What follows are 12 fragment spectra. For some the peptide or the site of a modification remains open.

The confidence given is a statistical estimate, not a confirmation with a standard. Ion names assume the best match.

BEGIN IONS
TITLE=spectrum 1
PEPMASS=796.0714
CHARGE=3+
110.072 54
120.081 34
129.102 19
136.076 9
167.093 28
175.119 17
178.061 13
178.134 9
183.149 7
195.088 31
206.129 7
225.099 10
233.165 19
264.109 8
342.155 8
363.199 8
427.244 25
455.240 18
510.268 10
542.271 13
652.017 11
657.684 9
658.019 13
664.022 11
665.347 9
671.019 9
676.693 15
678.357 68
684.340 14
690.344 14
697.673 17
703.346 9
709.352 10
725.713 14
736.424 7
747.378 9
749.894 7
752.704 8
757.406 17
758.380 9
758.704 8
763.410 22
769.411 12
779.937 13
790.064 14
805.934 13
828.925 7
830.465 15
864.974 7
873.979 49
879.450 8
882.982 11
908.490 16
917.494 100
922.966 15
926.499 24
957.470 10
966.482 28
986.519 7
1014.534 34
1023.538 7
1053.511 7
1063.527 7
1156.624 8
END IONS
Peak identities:
ion	m/z
y1 +R	175.119
y3 +TS	363.199
y4 +F	510.268
y6 +PA	678.357
y13^2+	749.894
y15^2+ +SA	828.925
y16^2+ +T	879.450
y17^2+ +S	922.966
y18^2+ +S	966.482
y19^3+ +H	690.344
y20^2+ +G	1063.527
y20^3+	709.352
y21^3+ +F	758.380
b4	455.240
b5 +S	542.271
y7-H3PO4	747.378
y12-H2O^2+	684.340
y14-H3PO4^2+	736.424
y15-H3PO4^2+	779.937
y16-H3PO4^2+	830.465
y17-H3PO4^2+	873.979
y18-H3PO4^2+	917.494
y18-H2O^2+	957.470
y20-H3PO4^2+	1014.534
b16-H3PO4^2+	805.934
a2	233.165
a4	427.244
p-H3PO4^3+	763.410
p-H2O^3+	790.064
internal GH-CO	167.093
internal GH	195.088
internal HS	225.099
internal FGH	342.155
H immonium	110.072
F immonium	120.081
y21^3+ isotope	758.704
Best candidate: LFGHSSTSALSAILRS(ph)PAFTSR
Confidence in the match: 95%
Share of listed intensity explained: 71% | Neutral mass: 2385.192 Da

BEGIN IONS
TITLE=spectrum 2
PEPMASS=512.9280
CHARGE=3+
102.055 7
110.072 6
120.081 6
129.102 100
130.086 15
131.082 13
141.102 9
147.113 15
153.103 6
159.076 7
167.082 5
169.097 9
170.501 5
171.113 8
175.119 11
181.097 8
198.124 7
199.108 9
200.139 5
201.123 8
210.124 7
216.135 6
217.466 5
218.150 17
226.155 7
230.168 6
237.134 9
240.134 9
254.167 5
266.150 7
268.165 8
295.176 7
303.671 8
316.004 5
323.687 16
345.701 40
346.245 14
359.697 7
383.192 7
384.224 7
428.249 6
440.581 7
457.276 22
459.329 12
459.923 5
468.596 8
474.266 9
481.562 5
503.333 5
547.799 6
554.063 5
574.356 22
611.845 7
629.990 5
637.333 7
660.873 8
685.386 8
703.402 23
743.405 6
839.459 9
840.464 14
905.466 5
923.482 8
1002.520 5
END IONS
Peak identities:
ion	m/z
y1 +K	147.113
y2 +A	218.150
y3 +K	346.245
y4 +I	459.329
y4^2+	230.168
y5 +D	574.356
y6 +E	703.402
b2 +TP	199.108
b4 +KG	384.224
y1-H2O	129.102
y1-NH3	130.086
y2-H2O	200.139
y2-NH3	201.123
y6-H2O	685.386
b2-H2O	181.097
b7-H3PO4	637.333
a2	171.113
internal DIKA	428.249
E immonium	102.055
Best candidate: TPKGPS(ph)SVEDIKAK
Confidence in the match: 50%
Other possibilities: TPKGPSS(ph)VEDIKAK (prob. 40%); T(ph)PKGPSSVEDIKAK (prob. 5%)
The doubt is over which residue is modified.
Neutral mass: 1535.762 Da

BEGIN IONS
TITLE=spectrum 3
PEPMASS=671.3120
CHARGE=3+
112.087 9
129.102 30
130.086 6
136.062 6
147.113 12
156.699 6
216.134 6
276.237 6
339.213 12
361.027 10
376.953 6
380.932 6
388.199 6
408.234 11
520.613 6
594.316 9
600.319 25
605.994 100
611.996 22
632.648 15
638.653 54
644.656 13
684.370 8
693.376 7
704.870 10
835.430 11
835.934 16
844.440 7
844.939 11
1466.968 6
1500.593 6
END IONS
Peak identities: no assignments
Best candidate: not identified
Neutral mass: 2010.914 Da

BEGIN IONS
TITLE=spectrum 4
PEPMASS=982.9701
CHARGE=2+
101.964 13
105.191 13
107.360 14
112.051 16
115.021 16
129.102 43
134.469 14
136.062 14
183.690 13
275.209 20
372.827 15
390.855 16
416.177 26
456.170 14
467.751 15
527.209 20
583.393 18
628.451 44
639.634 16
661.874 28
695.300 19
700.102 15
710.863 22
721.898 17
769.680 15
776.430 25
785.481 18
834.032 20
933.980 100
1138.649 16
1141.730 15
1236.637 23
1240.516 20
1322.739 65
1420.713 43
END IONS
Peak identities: no assignments
Best candidate: no confident match
Neutral mass: 1963.926 Da

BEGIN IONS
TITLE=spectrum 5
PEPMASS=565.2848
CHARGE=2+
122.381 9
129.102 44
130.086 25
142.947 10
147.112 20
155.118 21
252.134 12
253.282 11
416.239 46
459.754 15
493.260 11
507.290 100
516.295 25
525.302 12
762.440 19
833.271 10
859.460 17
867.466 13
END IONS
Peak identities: no assignments
Best candidate: no peptide assigned
Neutral mass: 1128.555 Da

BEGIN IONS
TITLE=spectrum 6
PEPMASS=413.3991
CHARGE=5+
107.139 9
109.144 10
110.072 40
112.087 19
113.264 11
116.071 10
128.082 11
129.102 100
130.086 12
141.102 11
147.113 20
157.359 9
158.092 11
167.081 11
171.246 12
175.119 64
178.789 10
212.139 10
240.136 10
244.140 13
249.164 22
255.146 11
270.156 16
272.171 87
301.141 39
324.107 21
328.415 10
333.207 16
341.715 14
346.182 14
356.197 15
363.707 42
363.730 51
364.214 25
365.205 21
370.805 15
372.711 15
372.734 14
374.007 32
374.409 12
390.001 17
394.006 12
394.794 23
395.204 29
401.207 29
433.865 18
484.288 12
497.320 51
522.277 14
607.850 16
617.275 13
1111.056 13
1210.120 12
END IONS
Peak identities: no assignments
Best candidate: unassigned
Neutral mass: 2061.959 Da

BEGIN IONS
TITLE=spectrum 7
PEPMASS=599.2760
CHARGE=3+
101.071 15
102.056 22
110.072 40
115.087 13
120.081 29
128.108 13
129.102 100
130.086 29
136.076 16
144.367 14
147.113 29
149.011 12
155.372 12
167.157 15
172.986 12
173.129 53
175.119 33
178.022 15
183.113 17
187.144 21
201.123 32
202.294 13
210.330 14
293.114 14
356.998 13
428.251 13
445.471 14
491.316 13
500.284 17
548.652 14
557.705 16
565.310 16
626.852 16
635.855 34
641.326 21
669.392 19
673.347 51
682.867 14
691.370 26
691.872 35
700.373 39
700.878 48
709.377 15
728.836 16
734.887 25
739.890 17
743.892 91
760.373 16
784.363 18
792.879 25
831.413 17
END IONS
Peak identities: no assignments
Best candidate: no confident match
Neutral mass: 1794.806 Da

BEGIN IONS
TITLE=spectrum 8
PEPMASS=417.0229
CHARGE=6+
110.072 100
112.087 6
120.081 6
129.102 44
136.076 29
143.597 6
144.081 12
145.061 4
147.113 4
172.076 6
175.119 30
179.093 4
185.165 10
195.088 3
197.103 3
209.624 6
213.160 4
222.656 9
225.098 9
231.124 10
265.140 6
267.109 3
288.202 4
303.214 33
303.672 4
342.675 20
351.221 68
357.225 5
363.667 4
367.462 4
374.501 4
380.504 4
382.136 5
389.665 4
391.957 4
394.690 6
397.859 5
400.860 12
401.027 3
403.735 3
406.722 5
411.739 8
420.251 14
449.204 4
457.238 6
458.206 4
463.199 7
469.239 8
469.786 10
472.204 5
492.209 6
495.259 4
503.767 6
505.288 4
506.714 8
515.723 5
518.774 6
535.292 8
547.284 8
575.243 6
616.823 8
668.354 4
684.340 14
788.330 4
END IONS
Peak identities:
ion	m/z
y1 +R	175.119
y2 +K	303.214
y3^2+ +D	209.624
y4 +E	547.284
y5 +H	684.340
y5^2+	342.675
y6^2+ +K	406.722
y9^2+ +SGL	535.292
y10^2+ +Y	616.823
y11^3+ +H	457.238
b2 +HS	225.098
y2-NH3^2+	143.597
y4-H2O^2+	265.140
b9-H3PO4^2+	472.204
b10-H3PO4^2+	515.723
a2	197.103
internal SG	145.061
internal HE	267.109
internal HED	382.136
H immonium	110.072
R-NH3 immonium	112.087
F immonium	120.081
Y immonium	136.076
Best candidate: HSGSDRSS(ph)FSHYSGLKHEDKR
Confidence in the match: 30%
Other possibilities: HSGSDRS(ph)SFSHYSGLKHEDKR (prob. 30%); HSGS(ph)DRSSFSHYSGLKHEDKR (prob. 20%); HSGSDRSSFS(ph)HYSGLKHEDKR (prob. 10%)
The doubt is over which residue is modified.
Neutral mass: 2496.094 Da

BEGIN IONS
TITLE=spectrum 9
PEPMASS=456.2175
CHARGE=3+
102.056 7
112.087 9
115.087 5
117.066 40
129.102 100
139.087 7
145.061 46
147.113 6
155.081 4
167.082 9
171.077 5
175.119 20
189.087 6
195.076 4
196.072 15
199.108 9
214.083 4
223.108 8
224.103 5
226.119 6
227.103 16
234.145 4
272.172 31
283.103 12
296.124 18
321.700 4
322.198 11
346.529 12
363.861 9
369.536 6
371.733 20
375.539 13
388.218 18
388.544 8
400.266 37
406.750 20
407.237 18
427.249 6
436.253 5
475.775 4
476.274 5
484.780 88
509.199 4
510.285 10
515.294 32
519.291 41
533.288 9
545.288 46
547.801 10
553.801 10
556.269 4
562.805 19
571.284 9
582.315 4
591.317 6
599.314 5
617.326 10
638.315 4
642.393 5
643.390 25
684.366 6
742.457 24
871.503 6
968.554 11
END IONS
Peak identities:
ion	m/z
y1 +R	175.119
y2 +P	272.172
y3 +K	400.266
y4 +D	515.294
y5 +K	643.390
y5^2+	322.198
y6 +V	742.457
y6^2+	371.733
y7 +E	871.503
y7^2+	436.253
y8 +P	968.554
y8^2+	484.780
b2 +SG	145.061
y7-H2O^2+	427.249
y8-H2O^2+	475.775
y9-H3PO4^2+	519.291
y10-H3PO4^2+	562.805
y11-H3PO4^2+	591.317
b3-H2O	214.083
a2	117.066
internal PE-CO	199.108
internal PE	227.103
E immonium	102.056
R-NH3 immonium	112.087
y8-H2O^2+ isotope	476.274
Best candidate: SGSS(ph)PEVKDKPR
Confidence in the match: 95%
Share of listed intensity explained: 53% | Neutral mass: 1365.631 Da

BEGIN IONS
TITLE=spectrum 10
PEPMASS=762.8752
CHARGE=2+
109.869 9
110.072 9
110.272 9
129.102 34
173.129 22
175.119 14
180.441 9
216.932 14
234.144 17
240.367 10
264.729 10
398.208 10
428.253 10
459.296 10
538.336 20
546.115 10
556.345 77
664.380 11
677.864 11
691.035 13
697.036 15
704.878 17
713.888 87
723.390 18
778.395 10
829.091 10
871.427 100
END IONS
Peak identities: no assignments
Best candidate: none found
Neutral mass: 1523.736 Da

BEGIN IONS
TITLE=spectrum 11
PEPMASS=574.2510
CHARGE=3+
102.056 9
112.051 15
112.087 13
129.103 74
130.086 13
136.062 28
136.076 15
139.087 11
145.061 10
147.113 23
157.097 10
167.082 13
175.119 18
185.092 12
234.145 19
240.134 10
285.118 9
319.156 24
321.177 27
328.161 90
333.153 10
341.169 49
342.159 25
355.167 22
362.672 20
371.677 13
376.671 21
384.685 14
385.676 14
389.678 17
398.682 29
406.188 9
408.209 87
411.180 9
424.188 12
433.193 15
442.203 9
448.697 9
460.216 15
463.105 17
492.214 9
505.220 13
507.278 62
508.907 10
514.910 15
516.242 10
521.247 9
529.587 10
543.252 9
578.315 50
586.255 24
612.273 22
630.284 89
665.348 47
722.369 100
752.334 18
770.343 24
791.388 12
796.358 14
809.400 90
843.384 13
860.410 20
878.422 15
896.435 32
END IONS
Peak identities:
ion	m/z
y1 +K	147.113
y2 +S	234.145
y3 +S	321.177
y4 +S	408.209
y5 +V	507.278
y6 +A	578.315
y7 +S	665.348
y8 +G	722.369
y9 +S	809.400
y10 +S	896.435
b4	460.216
y1-H2O	129.103
y1-NH3	130.086
y9-H2O	791.388
y10-H2O	878.422
b3-NH3	328.161
b4-H2O	442.203
b5-H2O	543.252
b6-H3PO4	630.284
internal SG	145.061
internal PS-CO	157.097
internal PS-H2O	167.082
internal PS	185.092
R-NH3 immonium	112.087
Best candidate: TSRDTS(ph)PSSGSAVSSSK
Confidence in the match: 60%
Other possibilities: TSRDT(ph)SPSSGSAVSSSK (prob. 30%); TS(ph)RDTSPSSGSAVSSSK (prob. 5%); T(ph)SRDTSPSSGSAVSSSK (prob. 5%)
The doubt is over which residue is modified.
Neutral mass: 1719.731 Da

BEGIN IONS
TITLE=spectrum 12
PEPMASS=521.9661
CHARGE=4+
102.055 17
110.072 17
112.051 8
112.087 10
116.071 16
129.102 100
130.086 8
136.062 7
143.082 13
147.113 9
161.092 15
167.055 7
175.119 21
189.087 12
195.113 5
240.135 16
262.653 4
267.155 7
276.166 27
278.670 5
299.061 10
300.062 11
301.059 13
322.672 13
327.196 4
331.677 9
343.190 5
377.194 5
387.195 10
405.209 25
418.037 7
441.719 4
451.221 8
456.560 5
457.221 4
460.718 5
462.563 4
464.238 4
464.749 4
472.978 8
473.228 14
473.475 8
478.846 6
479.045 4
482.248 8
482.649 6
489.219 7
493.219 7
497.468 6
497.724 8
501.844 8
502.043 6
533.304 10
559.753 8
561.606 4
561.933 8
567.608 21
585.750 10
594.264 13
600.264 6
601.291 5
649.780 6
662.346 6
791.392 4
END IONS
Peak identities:
ion	m/z
y1 +R	175.119
y2 +T	276.166
y3 +E	405.209
y4 +K	533.304
y4^2+	267.155
y5 +E	662.346
y5^2+	331.677
y6 +E	791.392
y7^2+ +E	460.718
b2 +ST	189.087
y3-H2O	387.195
y5-H2O^2+	322.672
y9-H3PO4^2+	559.753
a2	161.092
p-H3PO4^4+	497.468
E immonium	102.055
R-NH3 immonium	112.087
p-H3PO4^4+ isotope	497.724
Best candidate: STKEKQS(ph)S(ph)EEEEKETR
Confidence in the match: 80%
Other possibilities: S(ph)TKEKQSS(ph)EEEEKETR (prob. 5%); ST(ph)KEKQSS(ph)EEEEKETR (prob. 5%)
The doubt is over which residue is modified.
Neutral mass: 2083.835 Da

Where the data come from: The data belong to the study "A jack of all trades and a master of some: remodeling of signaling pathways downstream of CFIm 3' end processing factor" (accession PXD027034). The sample was sourced from Homo sapiens. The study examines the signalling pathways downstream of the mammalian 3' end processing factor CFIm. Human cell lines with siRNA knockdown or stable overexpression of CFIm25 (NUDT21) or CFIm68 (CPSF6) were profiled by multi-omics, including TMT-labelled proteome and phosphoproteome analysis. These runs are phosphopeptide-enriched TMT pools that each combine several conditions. Which instrument? Q Exactive HF.